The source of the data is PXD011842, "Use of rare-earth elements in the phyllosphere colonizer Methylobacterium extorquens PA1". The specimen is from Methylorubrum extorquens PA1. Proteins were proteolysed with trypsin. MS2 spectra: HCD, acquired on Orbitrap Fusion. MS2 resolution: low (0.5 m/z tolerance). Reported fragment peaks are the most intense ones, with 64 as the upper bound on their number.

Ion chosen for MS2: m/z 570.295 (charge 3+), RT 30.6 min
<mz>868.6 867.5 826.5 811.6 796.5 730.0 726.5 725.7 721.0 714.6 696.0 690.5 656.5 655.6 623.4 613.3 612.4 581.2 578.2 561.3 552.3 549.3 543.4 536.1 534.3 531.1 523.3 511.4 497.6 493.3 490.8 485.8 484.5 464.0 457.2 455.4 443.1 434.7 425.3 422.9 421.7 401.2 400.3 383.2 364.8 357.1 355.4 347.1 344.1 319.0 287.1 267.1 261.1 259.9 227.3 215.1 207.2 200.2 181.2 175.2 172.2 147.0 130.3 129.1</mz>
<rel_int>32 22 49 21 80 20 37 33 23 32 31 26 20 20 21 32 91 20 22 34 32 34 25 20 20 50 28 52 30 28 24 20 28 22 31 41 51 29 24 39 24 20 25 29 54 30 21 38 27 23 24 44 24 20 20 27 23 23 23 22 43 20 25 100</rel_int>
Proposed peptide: AKLSPGC[Carbamidomethyl]QAAITSYNK, very high
Modifications: carbamidomethylation on C7
Monoisotopic mass: 1707.8614 Da
Explained intensity: 30%
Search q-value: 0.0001
Neutral mass: 1707.863 Da
Peak labels:
ion	m/z
a_2	172.2
b_2	200.2
y_2	261.1
b_4	400.3
y_8^2	434.7
b_9^2	457.2
b_5	497.6
y_4	511.4
b_11^2	549.3
y_5	612.4
y_5 iso1	613.3
y_12^2	655.6
b_7	714.6
y_6	725.7
y_7	796.5
y_8	867.5